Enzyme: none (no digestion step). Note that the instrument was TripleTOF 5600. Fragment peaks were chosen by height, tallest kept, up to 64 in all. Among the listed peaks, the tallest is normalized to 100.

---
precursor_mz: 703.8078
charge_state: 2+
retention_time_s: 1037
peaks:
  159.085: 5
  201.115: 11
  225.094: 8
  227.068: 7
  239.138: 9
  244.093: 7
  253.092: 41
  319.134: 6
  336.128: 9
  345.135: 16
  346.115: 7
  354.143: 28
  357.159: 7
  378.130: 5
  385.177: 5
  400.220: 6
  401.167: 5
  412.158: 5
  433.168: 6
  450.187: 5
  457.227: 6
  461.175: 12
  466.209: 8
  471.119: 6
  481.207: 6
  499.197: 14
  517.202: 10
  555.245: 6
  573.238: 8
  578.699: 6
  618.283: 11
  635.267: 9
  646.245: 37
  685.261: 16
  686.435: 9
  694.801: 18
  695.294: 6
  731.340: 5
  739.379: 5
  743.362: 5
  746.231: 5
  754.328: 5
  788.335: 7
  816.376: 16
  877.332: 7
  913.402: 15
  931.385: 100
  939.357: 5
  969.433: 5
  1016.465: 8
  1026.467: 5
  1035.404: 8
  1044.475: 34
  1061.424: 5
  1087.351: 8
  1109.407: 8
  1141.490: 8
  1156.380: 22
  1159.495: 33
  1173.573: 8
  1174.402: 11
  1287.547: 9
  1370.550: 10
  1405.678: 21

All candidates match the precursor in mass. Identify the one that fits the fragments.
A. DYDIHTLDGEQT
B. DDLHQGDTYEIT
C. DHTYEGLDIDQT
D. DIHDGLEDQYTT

The answer is C. Count of matched b and y ions: 2 for A, 2 for B, 10 for C and 2 for D.

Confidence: very high
Labelled peaks: 931.39 b8, 253.09 b2, 646.25 b5, 1044.48 b9, 1159.50 b10, 354.14 b3, 694.80 precursor-H2O(2+), 816.38 b7, 685.26 b6-H2O, 345.14 y3-H2O, 913.40 b8-H2O, 499.20 b4-H2O, 517.20 b4, 336.13 b3-H2O, 635.27 b11-H2O(2+), 1287.55 b11, 573.24 y5-H2O, 1141.49 b10-H2O, 466.21 b8(2+), 225.09 a2, 1016.47 a9, 244.09 int(DQ), 346.12 y3-NH3, 695.29 precursor-NH3(2+), 457.23 int(LDID), 1026.47 b9-H2O, 743.36 y7-H2O